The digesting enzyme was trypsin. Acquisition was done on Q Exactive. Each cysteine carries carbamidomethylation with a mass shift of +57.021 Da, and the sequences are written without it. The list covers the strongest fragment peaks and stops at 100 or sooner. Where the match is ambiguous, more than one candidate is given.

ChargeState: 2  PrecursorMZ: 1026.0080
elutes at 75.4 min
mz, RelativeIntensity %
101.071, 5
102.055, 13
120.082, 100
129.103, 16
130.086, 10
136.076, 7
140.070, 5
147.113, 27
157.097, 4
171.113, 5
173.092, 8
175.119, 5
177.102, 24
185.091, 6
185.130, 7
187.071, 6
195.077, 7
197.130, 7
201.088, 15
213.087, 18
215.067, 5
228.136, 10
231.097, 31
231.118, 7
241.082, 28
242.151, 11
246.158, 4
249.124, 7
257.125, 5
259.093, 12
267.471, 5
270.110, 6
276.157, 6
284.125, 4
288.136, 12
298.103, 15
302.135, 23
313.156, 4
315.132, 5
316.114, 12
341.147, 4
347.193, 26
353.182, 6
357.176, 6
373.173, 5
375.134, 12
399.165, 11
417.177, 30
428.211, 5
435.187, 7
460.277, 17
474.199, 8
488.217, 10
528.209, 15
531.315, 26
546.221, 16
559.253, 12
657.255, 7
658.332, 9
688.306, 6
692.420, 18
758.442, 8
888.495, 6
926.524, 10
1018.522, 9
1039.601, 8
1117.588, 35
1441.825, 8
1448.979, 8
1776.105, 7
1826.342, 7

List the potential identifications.
EEGFTEAAVVMENIAIAEK
Confidence: secure

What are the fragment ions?
- a1, 102.055
- immonium F, 120.082
- y1-H2O, 129.103
- y1-NH3, 130.086
- y1, 147.113
- internal AV, 171.113
- internal EA-CO, 173.092
- internal IA, 185.130
- internal EG, 187.071
- internal EA, 201.088
- internal NI, 228.136
- a2, 231.097
- internal VM, 231.118
- b2-H2O, 241.082
- internal AAV, 242.151
- internal FT, 249.124
- b2, 259.093
- y2, 276.157
- internal TEA-H2O, 284.125
- b3-H2O, 298.103
- internal TEA, 302.135
- b3, 316.114
- y3, 347.193
- internal ENI, 357.176
- internal TEAA, 373.173
- internal MEN, 375.134
- internal ENIA, 428.211
- internal EGFT, 435.187
- y4, 460.277
- internal VMEN, 474.199
- internal MENI, 488.217
- y5, 531.315
- b5-H2O, 546.221
- y7, 758.442
- y9, 1018.522
- y10, 1117.588

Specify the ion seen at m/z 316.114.
The ion b3 accounts for m/z 316.114: the first 3 residues (EEG), charge 1+.